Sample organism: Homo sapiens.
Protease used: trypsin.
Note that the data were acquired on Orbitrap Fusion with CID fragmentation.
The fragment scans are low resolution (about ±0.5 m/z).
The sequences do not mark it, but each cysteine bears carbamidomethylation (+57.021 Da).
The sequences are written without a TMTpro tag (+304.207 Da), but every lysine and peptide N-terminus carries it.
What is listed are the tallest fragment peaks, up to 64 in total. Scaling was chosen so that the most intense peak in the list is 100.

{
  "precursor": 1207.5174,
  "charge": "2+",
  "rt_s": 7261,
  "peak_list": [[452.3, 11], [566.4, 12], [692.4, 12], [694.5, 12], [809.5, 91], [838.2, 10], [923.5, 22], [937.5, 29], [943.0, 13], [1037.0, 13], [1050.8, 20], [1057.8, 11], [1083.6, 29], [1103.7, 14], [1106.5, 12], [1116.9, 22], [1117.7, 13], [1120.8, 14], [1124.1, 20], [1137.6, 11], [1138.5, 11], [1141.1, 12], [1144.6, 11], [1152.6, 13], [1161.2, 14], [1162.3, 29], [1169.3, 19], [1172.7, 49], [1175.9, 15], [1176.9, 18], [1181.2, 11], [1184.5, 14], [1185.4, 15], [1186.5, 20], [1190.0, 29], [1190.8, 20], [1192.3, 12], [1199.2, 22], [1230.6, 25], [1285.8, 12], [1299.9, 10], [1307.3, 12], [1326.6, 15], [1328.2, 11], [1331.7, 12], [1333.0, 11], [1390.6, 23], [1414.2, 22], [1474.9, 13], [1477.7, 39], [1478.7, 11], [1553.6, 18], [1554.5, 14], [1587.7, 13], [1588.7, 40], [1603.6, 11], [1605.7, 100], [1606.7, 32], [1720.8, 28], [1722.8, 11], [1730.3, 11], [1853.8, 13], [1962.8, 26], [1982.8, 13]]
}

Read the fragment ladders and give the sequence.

The neutral mass calculated from the precursor m/z 1207.5174 and charge 2+ is 2413.020 Da.

The y ladder begins at 19.018 (water plus a proton) and is read from the C-terminus:
y? 692.4: +673.4 = an unread stretch
y? 923.5: +231.1 = a gap, perhaps A + C(+57.02)
y? 1083.6: +160.1 = C(+57.02)
y? 1230.6: +147.0 = F
y? 1390.6: +160.0 = C(+57.02)
y? 1477.7: +87.1 = S
y? 1605.7: +128.0 = Q
y? 1720.8: +115.1 = D
y? 1962.8: +242.0 = a gap, perhaps E + L/I, or N + Q
Subtracting the last y ion from MH+: 451.2 = F with the terminal +304.21

We read the b series from the N-terminus, starting from a proton (1.007):
b1 452.3: +451.3 = F with the terminal +304.21
b2 566.4: +114.1 = N
b3 694.5: +128.1 = Q
b4 809.5: +115.0 = D
b5 937.5: +128.0 = Q
b7 1184.5: +247.0 = a gap, perhaps C(+57.02) + S
b8 1331.7: +147.2 = F
b? 1722.8: +391.1 = an unread stretch
b? 1853.8: +131.0 = M
b? 1982.8: +129.0 = E
Mass difference, last b ion to MH+ minus H2O: 413.2 = an unread stretch

Combined: FNQDQSCFC(231.1 Da)ME(413.2 Da). These steps give only the mass of each gap.

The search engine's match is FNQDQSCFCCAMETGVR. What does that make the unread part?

C(cam)A accounts for the 231.1 gap (calc. 231.068).
TGVR accounts for the 413.2 gap (calc. 413.239).
The whole peptide comes to 2413.024 Da, against 2413.020 measured.

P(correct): 99%
Assignments: 692.4: y6 | 923.5: y8 | 1083.6: y9 | 1230.6: y10 | 1390.6: y11 | 1477.7: y12 | 1605.7: y13 | 1720.8: y14 | 1962.8: y16 | 452.3: b1 | 566.4: b2 | 694.5: b3 | 809.5: b4 | 937.5: b5 | 1184.5: b7 | 1331.7: b8 | 1722.8: b11 | 1853.8: b12 | 1982.8: b13 | 1587.7: y13-18 | 1588.7: y13-17 | 1478.7: y12 13C | 1606.7: y13 13C